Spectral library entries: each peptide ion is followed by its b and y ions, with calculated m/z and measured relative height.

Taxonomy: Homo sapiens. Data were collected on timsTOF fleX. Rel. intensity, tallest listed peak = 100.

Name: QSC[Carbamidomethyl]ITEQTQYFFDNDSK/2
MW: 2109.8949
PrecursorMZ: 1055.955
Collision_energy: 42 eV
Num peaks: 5
847.361 16 b7
872.378 68 y7
948.409 62 b8
1035.442 100 y8
1076.468 49 b9

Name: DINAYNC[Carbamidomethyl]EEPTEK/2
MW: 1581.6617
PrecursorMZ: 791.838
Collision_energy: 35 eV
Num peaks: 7
851.335 33 b7
892.372 9 y7
980.378 32 b8
1006.415 100 y8
1109.420 35 b9
1169.478 22 y9
1240.515 9 y10

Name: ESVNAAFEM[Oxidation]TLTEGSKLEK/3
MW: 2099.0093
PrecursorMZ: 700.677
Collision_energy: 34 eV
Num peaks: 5
891.478 81 y8
892.940 100 y16(2+)
942.475 16 y17(2+)
985.991 13 y18(2+)
1105.610 27 y10

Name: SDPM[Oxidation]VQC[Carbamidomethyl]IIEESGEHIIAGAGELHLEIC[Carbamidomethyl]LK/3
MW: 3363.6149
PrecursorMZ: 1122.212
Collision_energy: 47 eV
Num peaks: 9
947.396 46 b8
977.948 67 b17(2+)
1013.466 24 b18(2+)
1024.036 51 y19(2+)
1041.977 60 b19(2+)
1060.480 59 b9
1077.496 84 b20(2+)
1153.078 100 y21(2+)
1209.620 76 y22(2+)

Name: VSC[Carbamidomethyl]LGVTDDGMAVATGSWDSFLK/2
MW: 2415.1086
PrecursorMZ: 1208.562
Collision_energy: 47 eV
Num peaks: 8
832.387 22 b8
939.457 32 y8
947.414 30 b9
1004.435 33 b10
1040.505 19 y9
1111.542 25 y10
1135.476 7 b11
1210.610 100 y11

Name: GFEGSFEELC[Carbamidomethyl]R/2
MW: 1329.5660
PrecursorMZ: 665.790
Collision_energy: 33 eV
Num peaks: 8
706.319 1 y5
853.387 1 y6
883.347 2 b8
940.419 6 y7
996.431 1 b9
997.441 100 y8
1126.483 1 y9
1156.462 1 b10

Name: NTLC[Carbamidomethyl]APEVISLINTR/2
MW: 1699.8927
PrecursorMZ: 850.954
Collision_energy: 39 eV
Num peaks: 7
885.413 100 b8
915.562 46 y8
998.498 50 b9
1044.605 59 y9
1085.530 24 b10
1141.658 46 y10
1212.695 48 y11

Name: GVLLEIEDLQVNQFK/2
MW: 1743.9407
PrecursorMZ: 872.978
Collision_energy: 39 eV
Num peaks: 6
869.461 54 b8
876.494 22 y7
982.546 26 b9
991.521 48 y8
1120.563 100 y9
1209.672 41 b11

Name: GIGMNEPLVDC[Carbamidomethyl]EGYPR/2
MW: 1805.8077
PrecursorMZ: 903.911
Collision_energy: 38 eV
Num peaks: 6
896.357 52 y7
911.466 34 b9
995.425 44 y8
1026.492 100 b10
1108.509 48 y9
1205.562 41 y10

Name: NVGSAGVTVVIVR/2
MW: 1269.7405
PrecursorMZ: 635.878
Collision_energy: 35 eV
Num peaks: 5
842.546 85 y8
913.583 75 y9
1000.615 50 y10
1057.636 96 y11
1156.705 100 y12